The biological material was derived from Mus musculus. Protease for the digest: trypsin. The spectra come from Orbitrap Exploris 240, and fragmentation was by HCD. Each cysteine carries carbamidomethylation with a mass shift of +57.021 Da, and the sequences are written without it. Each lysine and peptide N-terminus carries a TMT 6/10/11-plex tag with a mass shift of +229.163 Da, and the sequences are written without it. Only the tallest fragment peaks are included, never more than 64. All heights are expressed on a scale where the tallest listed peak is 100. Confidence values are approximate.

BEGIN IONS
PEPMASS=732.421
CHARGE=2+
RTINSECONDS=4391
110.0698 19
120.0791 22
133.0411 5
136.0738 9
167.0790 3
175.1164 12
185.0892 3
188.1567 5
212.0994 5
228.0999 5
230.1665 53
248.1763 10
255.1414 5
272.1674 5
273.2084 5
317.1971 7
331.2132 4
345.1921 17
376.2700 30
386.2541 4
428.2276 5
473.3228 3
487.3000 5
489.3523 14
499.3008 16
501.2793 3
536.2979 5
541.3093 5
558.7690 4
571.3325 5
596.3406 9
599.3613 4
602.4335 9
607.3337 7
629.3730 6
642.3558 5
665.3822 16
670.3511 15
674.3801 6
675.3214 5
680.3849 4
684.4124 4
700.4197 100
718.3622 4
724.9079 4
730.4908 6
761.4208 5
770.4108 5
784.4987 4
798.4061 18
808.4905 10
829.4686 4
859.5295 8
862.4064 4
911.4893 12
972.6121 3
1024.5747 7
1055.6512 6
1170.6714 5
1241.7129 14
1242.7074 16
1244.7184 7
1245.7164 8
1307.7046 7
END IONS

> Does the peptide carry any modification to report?
Yep: oxidation on M2.

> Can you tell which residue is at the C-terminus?
Lysine, K.

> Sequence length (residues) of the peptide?
Number of residues: 8.

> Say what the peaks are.
230.1665 → cleaved tag
317.1971 → a1
345.1921 → b1
376.2700 → y1
428.2276 → b2-CH4SO
489.3523 → y2
541.3093 → b3-CH4SO
602.4335 → y3
670.3511 → b4-CH4SO
700.4197 → p-CH4SO++
730.4908 → y4
798.4061 → b5-CH4SO
859.5295 → y5
862.4064 → b5
911.4893 → b6-CH4SO
972.6121 → y6
1024.5747 → b7-CH4SO
1055.6512 → y7-CH4SO

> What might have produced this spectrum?
DM[Oxidation]LEQLLK - 99%